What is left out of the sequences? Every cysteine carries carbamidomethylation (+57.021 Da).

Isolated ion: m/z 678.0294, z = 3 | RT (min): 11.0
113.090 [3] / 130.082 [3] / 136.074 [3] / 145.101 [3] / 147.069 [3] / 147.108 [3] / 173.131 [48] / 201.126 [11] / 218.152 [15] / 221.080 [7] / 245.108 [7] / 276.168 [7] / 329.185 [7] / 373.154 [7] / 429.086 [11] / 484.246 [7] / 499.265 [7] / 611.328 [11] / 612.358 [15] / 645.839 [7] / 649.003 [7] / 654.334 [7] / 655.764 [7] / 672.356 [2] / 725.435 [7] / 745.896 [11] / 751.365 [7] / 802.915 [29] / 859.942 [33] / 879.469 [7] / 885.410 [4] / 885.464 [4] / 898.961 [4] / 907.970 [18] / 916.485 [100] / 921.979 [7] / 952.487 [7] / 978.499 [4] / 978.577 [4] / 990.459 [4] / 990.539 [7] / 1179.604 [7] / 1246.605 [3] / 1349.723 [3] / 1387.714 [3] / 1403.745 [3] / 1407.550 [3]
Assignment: SLLNNSHLYHQIKHEAK
Conf.: confident, 99%
Mods: none
Formula: C90H142N28O26
Calculated monoisotopic mass: 2031.0650 Da
Precursor mass error: +0.7 ppm
Intensity explained: 72%
Bond coverage: 12 of 16
Measured neutral mass: 2031.066 Da
Peak identities:
113.090 [3] ? / 130.082 [3] ? / 136.074 [3] imm Y / 145.101 [3] ? / 147.069 [3] ? / 147.108 [3] ? / 173.131 [48] a_2 / 201.126 [11] b_2 / 218.152 [15] y_2 / 221.080 [7] ? / 245.108 [7] ? / 276.168 [7] ? / 329.185 [7] y_3-H2O / 373.154 [7] ? / 429.086 [11] ? / 484.246 [7] y_4 / 499.265 [7] ? / 611.328 [11] y_15+++ / 612.358 [15] y_5 / 645.839 [7] ? / 649.003 [7] ? / 654.334 [7] b_11++ / 655.764 [7] ? / 672.356 [2] precursor-NH3+++ / 725.435 [7] y_6 / 745.896 [11] y_12++ / 751.365 [7] ? / 802.915 [29] y_13++ / 859.942 [33] y_14++ / 879.469 [7] b_8 / 885.410 [4] ? / 885.464 [4] ? / 898.961 [4] b_15-H2O++ / 907.970 [18] b_15++ / 916.485 [100] y_15++ / 921.979 [7] ? / 952.487 [7] ? / 978.499 [4] ? / 978.577 [4] ? / 990.459 [4] ? / 990.539 [7] y_8 / 1179.604 [7] b_10 / 1246.605 [3] ? / 1349.723 [3] ? / 1387.714 [3] ? / 1403.745 [3] y_11 / 1407.550 [3] ?

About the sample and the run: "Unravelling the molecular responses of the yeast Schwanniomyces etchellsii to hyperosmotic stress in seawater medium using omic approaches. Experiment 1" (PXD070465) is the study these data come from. The sample: organism: Schwanniomyces etchellsii; strain: CECT 11406; material: yeast cells. For digestion, trypsin was used. Instrument for these spectra: TripleTOF 6600+.